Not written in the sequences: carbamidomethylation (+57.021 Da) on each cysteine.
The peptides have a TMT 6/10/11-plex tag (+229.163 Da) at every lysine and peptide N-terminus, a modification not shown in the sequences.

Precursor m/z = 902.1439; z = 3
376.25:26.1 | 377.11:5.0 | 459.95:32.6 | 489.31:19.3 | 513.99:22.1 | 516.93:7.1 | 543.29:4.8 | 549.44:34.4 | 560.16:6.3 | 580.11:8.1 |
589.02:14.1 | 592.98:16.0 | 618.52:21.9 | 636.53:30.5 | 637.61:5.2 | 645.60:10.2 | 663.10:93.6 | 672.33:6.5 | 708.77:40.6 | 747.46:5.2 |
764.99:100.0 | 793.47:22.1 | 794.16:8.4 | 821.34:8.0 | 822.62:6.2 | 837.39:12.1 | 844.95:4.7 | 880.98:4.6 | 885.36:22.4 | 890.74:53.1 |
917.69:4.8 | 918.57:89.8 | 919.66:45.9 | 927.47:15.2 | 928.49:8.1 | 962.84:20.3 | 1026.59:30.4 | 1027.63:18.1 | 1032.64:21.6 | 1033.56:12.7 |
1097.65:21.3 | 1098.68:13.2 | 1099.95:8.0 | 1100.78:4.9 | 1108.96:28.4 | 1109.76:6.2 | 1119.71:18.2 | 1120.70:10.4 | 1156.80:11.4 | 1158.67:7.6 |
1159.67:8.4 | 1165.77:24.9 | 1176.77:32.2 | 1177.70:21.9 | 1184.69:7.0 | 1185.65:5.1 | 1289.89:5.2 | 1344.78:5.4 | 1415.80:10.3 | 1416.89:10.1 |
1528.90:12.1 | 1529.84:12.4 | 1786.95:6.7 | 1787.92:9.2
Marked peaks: 376.25 = y1 +K; 489.31 = y2 +L; 636.53 = y3 +F; 918.57 = y6 +PGQ; 459.95 = y6++; 1032.64 = y7 +N; 516.93 = y7++; 1119.71 = y8 +S; 1176.77 = y9 +G; 589.02 = y9++; 1289.89 = y10 +I; 645.60 = y10++; 927.47 = b6; 1026.59 = b7 +V; 513.99 = b7++; 1097.65 = b8 +A; 549.44 = b8++; 1184.69 = b9 +S; 592.98 = b9++; 1344.78 = b10 +C; 1415.80 = b11 +A; 708.77 = b11++; 1528.90 = b12 +I; 764.99 = b12++; 793.47 = b13++ +G; 837.39 = b14++ +S; 1786.95 = b15 +N; 1108.96 = b19++; 618.52 = y3-H2O; 1158.67 = y9-H2O; 1159.67 = y9-NH3; 377.11 = y1 M+1; 637.61 = y3 M+1; 919.66 = y6 M+1; 928.49 = b6 M+1; 1033.56 = y7 M+1; 1098.68 = b8 M+1; 1120.70 = y8 M+1; 1177.70 = y9 M+1; 1416.89 = b11 M+1; 1529.84 = b12 M+1; 1787.92 = b15 M+1
Proposed sequence: SYGNIYVASCAIGSNPGQFLK (prob. 99%)
Formula: C116[13C]8H192N28[15N]2O35S
Error: +0.1 ppm
Intensity explained: 72%
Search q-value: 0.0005
Cleavage: one end was not made by the enzyme
Residues the ladder does not order: S1-Y6, P16-Q18

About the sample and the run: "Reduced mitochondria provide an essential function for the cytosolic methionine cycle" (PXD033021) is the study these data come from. The analysed material came from Paratrimastix pyriformis. Sample conditions: material: cells; tmt channels: differential centrifugation subcellular fractions (LOPIT). Digestion protease: trypsin. Note that the data were acquired on Orbitrap Fusion with CID fragmentation. Fragments were measured at unit resolution, so match them within 0.5 m/z.